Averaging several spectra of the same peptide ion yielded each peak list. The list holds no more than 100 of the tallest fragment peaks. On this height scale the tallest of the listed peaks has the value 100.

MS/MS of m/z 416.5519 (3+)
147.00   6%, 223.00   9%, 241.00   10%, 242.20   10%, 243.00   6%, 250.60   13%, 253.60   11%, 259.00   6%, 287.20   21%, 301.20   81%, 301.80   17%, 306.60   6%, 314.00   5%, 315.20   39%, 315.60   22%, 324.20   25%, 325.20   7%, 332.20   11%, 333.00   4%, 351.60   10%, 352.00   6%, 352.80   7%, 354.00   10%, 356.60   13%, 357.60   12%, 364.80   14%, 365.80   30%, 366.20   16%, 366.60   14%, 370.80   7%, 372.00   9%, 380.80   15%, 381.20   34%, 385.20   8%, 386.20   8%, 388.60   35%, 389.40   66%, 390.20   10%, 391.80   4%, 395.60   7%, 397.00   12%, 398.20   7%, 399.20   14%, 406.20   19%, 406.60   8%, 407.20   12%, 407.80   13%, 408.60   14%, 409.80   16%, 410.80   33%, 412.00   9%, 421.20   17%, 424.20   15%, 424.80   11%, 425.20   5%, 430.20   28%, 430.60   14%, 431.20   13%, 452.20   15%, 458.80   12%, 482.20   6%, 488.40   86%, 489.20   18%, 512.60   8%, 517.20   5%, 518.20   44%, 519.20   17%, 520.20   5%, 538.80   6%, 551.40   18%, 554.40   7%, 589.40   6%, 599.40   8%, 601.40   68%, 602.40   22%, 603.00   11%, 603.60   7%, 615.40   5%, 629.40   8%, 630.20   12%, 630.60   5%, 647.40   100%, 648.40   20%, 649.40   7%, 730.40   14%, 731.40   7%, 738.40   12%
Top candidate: RMSLIEEGGQK
Estimated confidence: firm
Could also be: n/a
Formula: C51H90N16O18S; Explained intensity: 49%; Bond coverage: 6 of 10
Fragment annotation: y6 at 647.40, b4 at 488.40, b5^2+ at 301.20, b5 at 601.40, y4 at 389.40, y5 at 518.20, precursor-18^3+ at 410.80, b6^2+ at 365.80, y6^2+ at 324.20, b5 13C at 602.40, y6 13C at 648.40, b10^2+ at 551.40, b4 13C at 489.20, y5 13C at 519.20, y7^2+ at 380.80, b6 at 730.40, b7^2+ at 430.60, b8^2+ at 458.80, y3 at 332.20, y4 13C at 390.20, b6 13C at 731.40

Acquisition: The specimen is from Danio rerio. These are CID spectra. Expect fragment mass errors of up to 0.5 m/z.